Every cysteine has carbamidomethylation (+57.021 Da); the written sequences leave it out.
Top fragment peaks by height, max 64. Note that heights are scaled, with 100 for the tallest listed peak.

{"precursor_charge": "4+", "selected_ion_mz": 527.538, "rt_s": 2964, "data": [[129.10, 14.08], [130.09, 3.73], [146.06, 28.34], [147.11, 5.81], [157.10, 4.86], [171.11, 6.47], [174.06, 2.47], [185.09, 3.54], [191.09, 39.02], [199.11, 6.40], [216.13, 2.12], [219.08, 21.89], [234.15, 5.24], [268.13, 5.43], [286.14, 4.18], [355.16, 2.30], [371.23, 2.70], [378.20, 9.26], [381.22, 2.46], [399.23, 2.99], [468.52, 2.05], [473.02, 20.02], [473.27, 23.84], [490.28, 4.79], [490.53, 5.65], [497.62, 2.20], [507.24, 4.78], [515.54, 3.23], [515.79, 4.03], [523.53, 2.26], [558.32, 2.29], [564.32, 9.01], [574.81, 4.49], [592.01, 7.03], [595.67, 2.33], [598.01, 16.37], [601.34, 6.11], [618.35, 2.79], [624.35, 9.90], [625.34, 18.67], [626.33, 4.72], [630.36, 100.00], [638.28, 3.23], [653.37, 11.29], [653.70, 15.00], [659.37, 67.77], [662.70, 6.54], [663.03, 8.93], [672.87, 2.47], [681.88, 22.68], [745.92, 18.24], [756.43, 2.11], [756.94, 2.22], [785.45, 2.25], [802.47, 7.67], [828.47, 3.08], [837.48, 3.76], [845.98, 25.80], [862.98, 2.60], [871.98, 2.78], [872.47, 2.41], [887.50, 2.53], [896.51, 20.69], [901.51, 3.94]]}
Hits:
1. MSPTSLKITLRQLMEGSSK [0.99]
PTMs: none | Chemical formula: C89H159N25O29S2 | Monoisotopic mass: 2106.1177 Da | Cleavages seen: 14 of 18 | Residues whose order the peaks leave open: L10-L13, G16-S17
Annotated peaks:
147.11	y1
234.15	y2
378.20	y4
507.24	y5
638.28	y6
574.81	y10^2
625.34	y11^2
681.88	y12^2
745.92	y13^2
497.62	y13^3
802.47	y14^2
845.98	y15^2
564.32	y15^3
896.51	y16^2
598.01	y16^3
630.36	y17^3
473.02	y17^4
659.37	y18^3
219.08	b2
129.10	y1-H2O
130.09	y1-NH3
216.13	y2-H2O
672.87	y12-H2O^2
887.50	y16-H2O^2
191.09	a2
157.10	SP-CO internal
171.11	PT-CO internal
185.09	SP internal
199.11	PT internal
268.13	SPT-H2O internal
286.14	SPT internal
399.23	PTSL internal
473.27	y17^4+i

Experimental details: The sample derives from Homo sapiens. Proteolytic enzyme: trypsin. Fragmentation mode: HCD.